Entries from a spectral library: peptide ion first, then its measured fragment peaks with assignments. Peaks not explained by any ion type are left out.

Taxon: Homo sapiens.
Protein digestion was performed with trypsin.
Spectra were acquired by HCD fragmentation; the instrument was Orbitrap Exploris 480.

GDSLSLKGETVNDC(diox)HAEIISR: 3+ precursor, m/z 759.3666
[1451.646,10] [b14]
[1316.644,12] [b13]
[988.499,12] [b10]
[887.451,13] [b9]
[825.457,65] [y7]
[779.352,11] [y14-H2O^2+]
[753.356,18] [parent-H2O^3+]
[688.397,72] [y6]
[617.360,46] [y5]
[573.294,9] [b6]
[488.318,24] [y4]
[460.204,12] [b5]
[442.194,11] [b5-H2O]
[413.232,100] [y7^2+]
[375.235,11] [y3]
[355.160,14] [b4-H2O]
[262.152,14] [y2]
[260.087,28] [b3]
[175.119,27] [y1]
[173.056,10] [b2]
ID confidence: 0.85